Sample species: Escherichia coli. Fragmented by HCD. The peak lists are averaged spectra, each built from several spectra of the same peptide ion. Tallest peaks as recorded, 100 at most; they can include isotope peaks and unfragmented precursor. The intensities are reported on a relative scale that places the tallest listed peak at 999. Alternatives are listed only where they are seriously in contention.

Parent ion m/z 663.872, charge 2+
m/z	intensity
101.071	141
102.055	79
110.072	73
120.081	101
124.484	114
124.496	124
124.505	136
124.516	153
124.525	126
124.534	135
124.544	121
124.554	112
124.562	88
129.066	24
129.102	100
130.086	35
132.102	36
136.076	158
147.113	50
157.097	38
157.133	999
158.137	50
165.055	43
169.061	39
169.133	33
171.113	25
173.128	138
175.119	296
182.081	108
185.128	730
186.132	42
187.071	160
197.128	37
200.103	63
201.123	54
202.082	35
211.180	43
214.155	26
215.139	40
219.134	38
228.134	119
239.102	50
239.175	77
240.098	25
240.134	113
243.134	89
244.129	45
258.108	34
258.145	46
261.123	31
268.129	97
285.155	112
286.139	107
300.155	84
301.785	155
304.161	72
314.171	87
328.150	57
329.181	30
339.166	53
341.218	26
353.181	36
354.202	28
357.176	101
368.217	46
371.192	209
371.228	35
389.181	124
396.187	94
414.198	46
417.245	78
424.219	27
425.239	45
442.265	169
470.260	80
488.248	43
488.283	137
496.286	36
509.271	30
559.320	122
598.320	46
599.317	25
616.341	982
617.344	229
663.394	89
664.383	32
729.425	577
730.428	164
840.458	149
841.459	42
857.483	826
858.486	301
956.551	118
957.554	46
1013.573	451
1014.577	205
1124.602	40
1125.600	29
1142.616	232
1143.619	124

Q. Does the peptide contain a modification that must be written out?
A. No.

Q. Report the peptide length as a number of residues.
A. Peptide length = 13 residues.

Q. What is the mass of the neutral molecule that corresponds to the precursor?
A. 1325.729 Da. Working: subtract the proton mass 1.00728 from the m/z, then multiply by 2.

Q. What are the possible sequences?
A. ALEGVQLGAALER (0.99)

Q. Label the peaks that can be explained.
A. a(2) 157.133, y(6) 616.341, y(8) 857.483, b(2) 185.128, y(7) 729.425, y(10) 1013.573, y(8) M+1 858.486, y(1) 175.119, y(11) 1142.616, y(6) M+1 617.344, b(4) 371.192, y(10) M+1 1014.577, a(5) 442.265, y(7) M+1 730.428, internal-EG 187.071, y(8)-17 840.458, immonium Q 101.071, y(4) 488.283, y(11) M+1 1143.619, y(5) 559.320, internal-VQ 228.134, y(9) 956.551, internal-GVQ 285.155, internal-EGV 286.139, internal-GV-28 129.102, internal-EGV-18 268.129, internal-LE 243.134, b(3) 314.171, internal-LEG 300.155, b(5) 470.260, immonium E 102.055, y(3) 417.245, y(2) 304.161, internal-GAA 200.103, a(2) M+1 158.137, y(9) M+1 957.554, b(6) 598.320, internal-EGVQ 414.198, b(2) M+1 186.132, y(8)-17 M+1 841.459, y(11)-18 1124.602, internal-LE-28 215.139, internal-EG-18 169.061, internal-GV 157.097, b(4)-18 353.181, y(11)-18 M+1 1125.600, internal-VQL 341.218, b(6) M+1 599.317, internal-LG 171.113, internal-GA 129.066

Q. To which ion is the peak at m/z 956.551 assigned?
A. The signal at m/z 956.551 is annotated y(9): the last 9 residues (VQLGAALER), charge 1+.

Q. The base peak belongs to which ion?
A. Assignment for m/z 157.133: a(2), i.e. the first 2 residues (AL), charge 1+, minus CO.

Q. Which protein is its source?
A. 4-hydroxy-tetrahydrodipicolinate reductase (dapB, P04036), residues 27 to 39.